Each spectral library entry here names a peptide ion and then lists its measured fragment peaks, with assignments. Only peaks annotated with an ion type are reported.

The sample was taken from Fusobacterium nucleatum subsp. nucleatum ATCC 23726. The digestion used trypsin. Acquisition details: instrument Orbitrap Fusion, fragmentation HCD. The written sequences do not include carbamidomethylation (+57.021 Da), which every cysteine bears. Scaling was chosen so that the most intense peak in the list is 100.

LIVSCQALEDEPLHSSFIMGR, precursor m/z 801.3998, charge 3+
175.119/11 (y1)
187.108/7 (internal-VS)
199.181/100 (a2)
227.176/64 (b2)
232.141/8 (y2)
248.071/13 (internal-SC)
289.097/14 (internal-CQ)
326.245/6 (b3)
360.135/14 (internal-CQA)
363.182/14 (y3)
376.130/15 (internal-SCQ)
447.167/19 (internal-SCQA)
467.733/13 (y8^2)
476.266/8 (y4)
572.802/15 (y10^2)
623.335/9 (y5)
628.319/11 (y11-H2O^2)
710.368/18 (y6)
759.359/9 (y13^2)
797.400/54 (y7)
815.901/11 (y14^2)
851.419/10 (y15^2)
906.938/8 (y16-NH3^2)
934.459/36 (y8)
1047.543/10 (y9)
1144.596/70 (y10)
1255.627/6 (y11-H2O)
1273.639/20 (y11)
1388.666/25 (y12)
1517.709/25 (y13)
1630.793/15 (y14)
1701.829/8 (y15)
Assignment confidence: very high, 99%

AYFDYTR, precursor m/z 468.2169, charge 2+
120.081/49 (imm. F)
136.076/100 (imm. Y)
158.093/5 (y1-NH3)
175.119/19 (y1)
207.113/49 (a2)
235.108/7 (b2)
237.124/6 (internal-YT-CO)
259.141/10 (y2-NH3)
263.103/6 (internal-FD)
265.119/5 (internal-YT)
276.168/5 (y2)
422.205/5 (y3-NH3)
439.231/38 (y3)
554.258/21 (y4)
701.327/35 (y5)
Assignment confidence: very high, 99%

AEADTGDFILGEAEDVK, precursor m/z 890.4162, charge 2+
147.113/34 (y1)
173.092/58 (a2)
199.181/18 (internal-IL-CO)
201.087/100 (b2)
217.082/16 (internal-DT)
227.176/17 (internal-IL)
244.130/15 (a3)
246.182/35 (y2)
274.104/22 (internal-DTG)
288.120/16 (internal-ADT)
300.156/25 (internal-LGE)
316.115/27 (internal-EAD)
361.209/25 (y3)
490.253/18 (y4)
561.289/40 (y5)
690.331/19 (y6)
747.354/94 (y7)
860.438/91 (y8)
973.521/33 (y9)
1120.587/20 (y10)
1292.635/29 (y12)
Assignment confidence: very high, 99%

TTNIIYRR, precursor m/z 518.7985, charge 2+
112.087/19 (imm. R-NH3)
136.076/27 (imm. Y)
175.108/42 (a2)
175.119/100 (y1)
185.092/23 (b2-H2O)
203.103/31 (b2)
317.146/23 (b3)
417.751/31 (y6^2)
468.275/37 (y7^2)
477.257/50 (y3-NH3)
509.792/28 (p-H2O^2)
590.341/74 (y4-NH3)
607.368/25 (y4)
703.426/29 (y5-NH3)
817.469/46 (y6-NH3)
834.493/20 (y6)
Assignment confidence: very high, 99%

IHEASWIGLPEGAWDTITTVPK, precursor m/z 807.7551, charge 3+
159.092/39 (imm. W)
199.108/43 (internal-PE-CO)
226.156/17 (y2-H2O)
227.103/63 (internal-PE)
244.166/100 (y2)
251.151/28 (b2)
284.125/36 (internal-PEG)
355.162/25 (internal-PEGA)
380.194/32 (b3)
520.252/14 (b5-H2O)
538.264/17 (b5)
656.270/21 (internal-PEGAWD)
696.349/17 (a6)
706.334/26 (b6-H2O)
707.866/15 (y13^2)
724.344/49 (b6)
759.463/14 (y7)
837.430/17 (b7)
866.453/15 (a8)
874.491/21 (y8)
876.439/24 (b8-H2O)
894.449/77 (b8)
1007.532/40 (b9)
1060.567/24 (y9)
1188.626/15 (y11)
1414.723/23 (y13)
Assignment confidence: very high, 99%